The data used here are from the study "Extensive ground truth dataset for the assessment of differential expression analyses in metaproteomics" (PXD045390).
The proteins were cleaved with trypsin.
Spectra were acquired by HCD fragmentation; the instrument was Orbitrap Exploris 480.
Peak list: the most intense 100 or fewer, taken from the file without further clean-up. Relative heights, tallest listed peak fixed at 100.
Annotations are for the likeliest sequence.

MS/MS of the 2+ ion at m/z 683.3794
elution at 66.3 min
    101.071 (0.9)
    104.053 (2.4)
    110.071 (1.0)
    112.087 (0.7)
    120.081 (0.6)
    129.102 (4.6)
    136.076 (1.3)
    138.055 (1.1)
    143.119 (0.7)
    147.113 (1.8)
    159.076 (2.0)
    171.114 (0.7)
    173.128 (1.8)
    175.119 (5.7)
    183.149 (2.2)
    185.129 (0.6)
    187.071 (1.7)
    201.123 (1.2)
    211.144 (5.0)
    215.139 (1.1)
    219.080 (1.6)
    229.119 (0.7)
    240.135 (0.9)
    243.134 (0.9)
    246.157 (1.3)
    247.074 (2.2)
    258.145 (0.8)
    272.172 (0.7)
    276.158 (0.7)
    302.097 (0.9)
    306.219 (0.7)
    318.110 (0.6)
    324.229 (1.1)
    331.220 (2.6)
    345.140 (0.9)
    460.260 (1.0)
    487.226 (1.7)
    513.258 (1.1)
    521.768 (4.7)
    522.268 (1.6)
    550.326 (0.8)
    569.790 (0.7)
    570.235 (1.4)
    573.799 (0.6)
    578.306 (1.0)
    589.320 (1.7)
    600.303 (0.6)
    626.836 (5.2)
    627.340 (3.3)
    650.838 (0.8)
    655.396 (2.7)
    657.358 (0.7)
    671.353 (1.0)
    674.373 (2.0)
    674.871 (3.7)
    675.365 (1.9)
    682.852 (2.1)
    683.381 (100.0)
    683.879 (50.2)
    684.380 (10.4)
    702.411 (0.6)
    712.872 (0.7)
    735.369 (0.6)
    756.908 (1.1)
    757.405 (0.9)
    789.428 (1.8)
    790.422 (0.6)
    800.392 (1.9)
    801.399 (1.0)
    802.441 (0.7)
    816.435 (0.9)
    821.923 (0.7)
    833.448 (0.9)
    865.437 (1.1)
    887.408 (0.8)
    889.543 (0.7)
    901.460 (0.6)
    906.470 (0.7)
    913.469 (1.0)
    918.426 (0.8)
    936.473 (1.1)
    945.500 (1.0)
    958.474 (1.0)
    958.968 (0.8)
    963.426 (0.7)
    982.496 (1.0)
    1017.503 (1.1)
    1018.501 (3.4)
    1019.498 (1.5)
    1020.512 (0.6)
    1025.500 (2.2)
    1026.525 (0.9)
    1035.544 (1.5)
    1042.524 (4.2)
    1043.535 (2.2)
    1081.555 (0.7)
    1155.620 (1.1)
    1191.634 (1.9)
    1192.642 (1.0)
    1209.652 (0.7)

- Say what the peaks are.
  175.119 (y1) | 331.220 (y2) | 460.260 (y3) | 816.435 (y6) | 1042.524 (y8) | 521.768 (y8²⁺) | 1155.620 (y9) | 578.306 (y9²⁺) | 626.836 (y10²⁺) | 211.144 (b2) | 324.229 (b3) | 550.326 (b5) | 1035.544 (b9) | 1191.634 (b10) | 1025.500 (y8-NH3) | 513.258 (y8-NH3²⁺) | 569.790 (y9-NH3²⁺) | 306.219 (b3-H2O) | 1018.501 (b9-NH3) | 183.149 (a2) | 674.373 (precursor-H2O²⁺) | 674.871 (precursor-NH3²⁺) | 683.381 (precursor²⁺) | 215.139 (int(EL-CO)) | 243.134 (int(EL)) | 112.087 (imm(R-NH3)) | 522.268 (y8²⁺ iso1) | 627.340 (y10²⁺ iso1) | 683.879 (precursor²⁺ iso1) | 684.380 (precursor²⁺ iso2) | 1019.498 (b9-NH3 iso1) | 1043.535 (y8 iso1) | 1192.642 (b10 iso1)

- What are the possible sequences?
  IPLPELNEERR (0.99)

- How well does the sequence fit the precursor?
  The m/z should be 683.3779 in theory, so the error is +2.2 ppm.

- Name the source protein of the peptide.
  Ribosome-recycling factor (frr, Q1MH51, Rhizobium johnstonii), residues 101 to 111; number of other genes with the same peptide: 1.